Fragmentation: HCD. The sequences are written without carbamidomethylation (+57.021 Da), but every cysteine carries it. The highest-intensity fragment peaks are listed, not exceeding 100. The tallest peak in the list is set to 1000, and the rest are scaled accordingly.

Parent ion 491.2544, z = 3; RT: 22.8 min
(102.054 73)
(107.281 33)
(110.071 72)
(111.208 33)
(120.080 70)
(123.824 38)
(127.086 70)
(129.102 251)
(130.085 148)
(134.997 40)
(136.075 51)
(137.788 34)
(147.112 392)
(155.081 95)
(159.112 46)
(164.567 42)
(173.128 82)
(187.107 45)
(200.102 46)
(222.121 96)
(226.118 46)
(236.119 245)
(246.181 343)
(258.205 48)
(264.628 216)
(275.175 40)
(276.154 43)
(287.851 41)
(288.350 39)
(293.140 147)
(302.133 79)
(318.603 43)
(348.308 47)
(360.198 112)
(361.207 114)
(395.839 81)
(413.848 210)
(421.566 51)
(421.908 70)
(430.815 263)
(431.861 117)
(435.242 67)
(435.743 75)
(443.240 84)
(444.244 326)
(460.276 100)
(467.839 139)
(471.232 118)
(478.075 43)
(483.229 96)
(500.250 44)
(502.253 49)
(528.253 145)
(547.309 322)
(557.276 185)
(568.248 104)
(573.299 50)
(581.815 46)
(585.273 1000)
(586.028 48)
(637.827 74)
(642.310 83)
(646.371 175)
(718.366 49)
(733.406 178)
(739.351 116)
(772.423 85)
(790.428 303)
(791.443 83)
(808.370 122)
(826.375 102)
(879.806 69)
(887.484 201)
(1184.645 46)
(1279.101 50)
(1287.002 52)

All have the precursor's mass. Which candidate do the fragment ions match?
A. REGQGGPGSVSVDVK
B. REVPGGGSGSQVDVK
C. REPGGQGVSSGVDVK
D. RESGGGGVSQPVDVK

Candidate A. Tally of matched b and y ions: 18 for A, 4 for B, 5 for C and 5 for D.

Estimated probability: 99%
Peak assignments: [(147.11, "y1"), (246.18, "y2"), (361.21, "y3"), (460.28, "y4"), (547.31, "y5"), (646.37, "y6"), (733.41, "y7"), (790.43, "y8"), (887.48, "y9"), (444.24, "y9 2+"), (471.23, "b4"), (236.12, "b4 2+"), (528.25, "b5"), (264.63, "b5 2+"), (585.27, "b6"), (293.14, "b6 2+"), (739.35, "b8"), (826.38, "b9"), (129.10, "y1-H2O"), (130.09, "y1-NH3"), (772.42, "y8-H2O"), (435.24, "y9-H2O 2+"), (568.25, "b6-NH3"), (808.37, "b9-H2O"), (557.28, "a6"), (127.09, "internal GP-CO"), (155.08, "internal GP"), (159.11, "internal SV-CO"), (187.11, "internal SV"), (302.13, "internal SVD"), (102.05, "immonium E"), (435.74, "y9-H2O 2+ M+1")]